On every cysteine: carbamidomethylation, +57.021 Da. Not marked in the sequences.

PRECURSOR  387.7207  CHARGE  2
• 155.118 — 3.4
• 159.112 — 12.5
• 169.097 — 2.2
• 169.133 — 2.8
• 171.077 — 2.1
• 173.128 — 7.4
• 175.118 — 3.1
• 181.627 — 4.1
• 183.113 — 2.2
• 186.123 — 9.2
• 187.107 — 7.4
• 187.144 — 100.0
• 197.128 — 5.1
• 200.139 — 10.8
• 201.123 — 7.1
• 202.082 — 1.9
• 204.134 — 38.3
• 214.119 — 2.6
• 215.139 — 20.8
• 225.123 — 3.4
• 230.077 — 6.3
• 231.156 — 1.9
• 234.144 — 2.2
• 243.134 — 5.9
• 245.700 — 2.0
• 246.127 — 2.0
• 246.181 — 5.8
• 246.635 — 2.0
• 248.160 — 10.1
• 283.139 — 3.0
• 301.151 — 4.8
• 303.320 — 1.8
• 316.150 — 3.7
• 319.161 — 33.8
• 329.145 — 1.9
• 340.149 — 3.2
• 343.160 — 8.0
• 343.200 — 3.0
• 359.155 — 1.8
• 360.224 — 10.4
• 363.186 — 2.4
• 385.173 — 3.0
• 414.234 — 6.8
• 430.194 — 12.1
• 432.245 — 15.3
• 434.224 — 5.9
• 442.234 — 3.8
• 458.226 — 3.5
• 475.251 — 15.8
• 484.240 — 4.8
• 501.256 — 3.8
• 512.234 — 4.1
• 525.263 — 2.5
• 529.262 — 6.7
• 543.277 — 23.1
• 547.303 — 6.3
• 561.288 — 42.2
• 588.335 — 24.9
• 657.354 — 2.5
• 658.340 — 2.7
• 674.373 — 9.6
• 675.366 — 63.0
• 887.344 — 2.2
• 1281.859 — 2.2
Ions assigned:
| m/z | ion |
|---|---|
| 159.112 | a2 |
| 169.097 | b2-H2O |
| 187.107 | b2 |
| 246.181 | y2 |
| 316.150 | SLD internal |
| 329.145 | DNV internal |
| 343.160 | LDN internal |
| 343.200 | y3-NH3 |
| 360.224 | y3 |
| 430.194 | SLDN internal |
| 458.226 | y4-NH3 |
| 475.251 | y4 |
| 512.234 | b5-NH3 |
| 529.262 | b5 |
| 588.335 | y5 |
| 657.354 | y6-H2O |
| 658.340 | y6-NH3 |
| 675.366 | y6 |
Best candidate: VSLDNVK (very high)
PTMs: none; Theoretical neutral mass: 773.4283 Da; Backbone bonds with an ion: 5 of 6; Precursor neutral mass: 773.427 Da

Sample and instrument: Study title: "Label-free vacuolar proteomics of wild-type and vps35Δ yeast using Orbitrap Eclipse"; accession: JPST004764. The sample material stems from Saccharomyces cerevisiae. The sample: strain: BY4741; material: isolated vacuoles; genotype: wild type; time: stationary phase. Digestion was done with trypsin. Acquisition details: instrument Orbitrap Eclipse, fragmentation HCD.